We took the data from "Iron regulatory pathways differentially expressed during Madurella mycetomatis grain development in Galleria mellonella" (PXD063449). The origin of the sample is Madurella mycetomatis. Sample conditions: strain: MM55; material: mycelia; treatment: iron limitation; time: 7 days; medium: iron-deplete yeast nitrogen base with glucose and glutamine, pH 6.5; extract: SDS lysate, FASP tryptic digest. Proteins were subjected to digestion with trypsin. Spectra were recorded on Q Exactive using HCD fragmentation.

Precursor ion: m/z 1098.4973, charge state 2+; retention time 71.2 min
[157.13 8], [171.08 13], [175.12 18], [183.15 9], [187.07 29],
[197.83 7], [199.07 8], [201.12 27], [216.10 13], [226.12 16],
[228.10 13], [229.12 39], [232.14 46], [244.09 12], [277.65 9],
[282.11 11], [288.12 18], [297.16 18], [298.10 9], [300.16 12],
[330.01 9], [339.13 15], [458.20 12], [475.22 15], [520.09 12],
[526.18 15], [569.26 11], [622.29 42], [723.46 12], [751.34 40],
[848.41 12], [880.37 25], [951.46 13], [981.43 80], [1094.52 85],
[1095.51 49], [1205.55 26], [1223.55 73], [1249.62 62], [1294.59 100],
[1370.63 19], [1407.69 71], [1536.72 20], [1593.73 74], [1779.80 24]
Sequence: VESTGEGELAELTEEFNEGR (confidence 0.99)
Formula: C91H142N24O39
Share of listed intensity explained: 70%
Backbone bonds with an ion: 14 of 19
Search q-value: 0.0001
Taxon: Madurella mycetomatis
Neutral mass: 2194.980 Da
Assignments: y1 = 175.12; y2 = 232.14; y4 = 475.22; y5 = 622.29; y6 = 751.34; y8 = 981.43; y9 = 1094.52; y10 = 1223.55; y11 = 1294.59; y12 = 1407.69; y13 = 1536.72; y14 = 1593.73; y16 = 1779.80; b2 = 229.12; y4-NH3 = 458.20; y10-H2O = 1205.55; a2 = 201.12; internal-GE = 187.07; internal-NE-CO = 216.10; internal-NE = 244.09; internal-TGE = 288.12; internal-GEL = 300.16